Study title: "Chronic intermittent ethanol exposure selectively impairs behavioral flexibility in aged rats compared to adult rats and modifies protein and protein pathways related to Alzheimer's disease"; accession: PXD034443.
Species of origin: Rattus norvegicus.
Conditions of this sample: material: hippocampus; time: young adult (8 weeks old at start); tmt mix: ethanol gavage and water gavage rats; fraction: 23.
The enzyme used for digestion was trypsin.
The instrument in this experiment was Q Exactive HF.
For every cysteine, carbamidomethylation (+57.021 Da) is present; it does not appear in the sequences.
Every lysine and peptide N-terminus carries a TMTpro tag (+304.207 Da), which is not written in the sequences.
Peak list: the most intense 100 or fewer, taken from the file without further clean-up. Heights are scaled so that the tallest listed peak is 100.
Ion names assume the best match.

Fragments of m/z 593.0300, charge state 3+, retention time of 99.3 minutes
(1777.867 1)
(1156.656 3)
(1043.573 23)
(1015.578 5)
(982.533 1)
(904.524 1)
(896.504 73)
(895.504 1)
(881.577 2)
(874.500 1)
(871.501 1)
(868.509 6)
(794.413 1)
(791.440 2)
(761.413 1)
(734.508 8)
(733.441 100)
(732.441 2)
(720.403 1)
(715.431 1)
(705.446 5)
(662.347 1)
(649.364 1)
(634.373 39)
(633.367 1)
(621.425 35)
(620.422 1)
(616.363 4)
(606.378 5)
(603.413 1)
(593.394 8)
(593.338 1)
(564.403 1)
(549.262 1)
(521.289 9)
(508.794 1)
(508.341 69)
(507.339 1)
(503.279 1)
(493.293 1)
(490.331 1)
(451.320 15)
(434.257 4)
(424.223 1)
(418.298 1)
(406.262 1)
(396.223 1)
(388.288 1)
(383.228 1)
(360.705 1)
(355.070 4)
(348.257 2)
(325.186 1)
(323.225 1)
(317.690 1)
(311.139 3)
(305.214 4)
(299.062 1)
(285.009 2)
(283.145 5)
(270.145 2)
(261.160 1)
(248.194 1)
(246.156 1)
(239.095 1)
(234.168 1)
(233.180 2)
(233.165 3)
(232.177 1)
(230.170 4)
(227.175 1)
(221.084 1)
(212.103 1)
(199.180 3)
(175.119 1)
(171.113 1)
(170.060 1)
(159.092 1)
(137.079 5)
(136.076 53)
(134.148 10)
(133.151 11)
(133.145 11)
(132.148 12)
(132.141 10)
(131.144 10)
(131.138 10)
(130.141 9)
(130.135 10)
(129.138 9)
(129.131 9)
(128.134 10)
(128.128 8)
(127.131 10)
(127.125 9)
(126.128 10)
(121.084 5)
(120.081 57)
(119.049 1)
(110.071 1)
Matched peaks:
- 451.32: y1 +K
- 508.34: y2 +G
- 621.43: y3 +I
- 734.51: y4 +L
- 881.58: y5 +F
- 434.26: b1 +E
- 521.29: b2 +S
- 634.37: b3 +L
- 733.44: b4 +V
- 896.50: b5 +Y
- 1043.57: b6 +F
- 1156.66: b7 +L
- 490.33: y2-H2O
- 603.41: y3-H2O
- 503.28: b2-H2O
- 616.36: b3-H2O
- 715.43: b4-H2O
- 406.26: a1
- 493.29: a2
- 606.38: a3
- 705.45: a4
- 868.51: a5
- 1015.58: a6
- 171.11: int. IG
- 199.18: int. LI-CO
- 227.18: int. LI
- 233.17: int. FL-CO
- 261.16: int. FL
- 283.15: int. YF-CO
- 311.14: int. YF
- 424.22: int. YFL
- 120.08: Imm-F
- 136.08: Imm-Y
- 305.21: intact tag
- 126.13: reporter
- 127.13: reporter
- 127.13: reporter
- 128.13: reporter
- 128.13: reporter
- 129.13: reporter
- 129.14: reporter
- 130.14: reporter
- 130.14: reporter
- 131.14: reporter
- 131.14: reporter
- 132.14: reporter
- 132.15: reporter
- 133.15: reporter
- 133.15: reporter
- 134.15: reporter
- 121.08: Imm-F M+1
- 137.08: Imm-Y M+1
- 234.17: int. FL-CO M+1
Assignment: ESLVYFLIGK (confidence 99%)
Chemical formula: C73[13C]14H139N13[15N]4O21 | Monoisotopic mass: 1776.0683 Da | Mass error: -0.0 ppm | Explained intensity: 92% | Species: Rattus norvegicus | Stretches of unproven order: none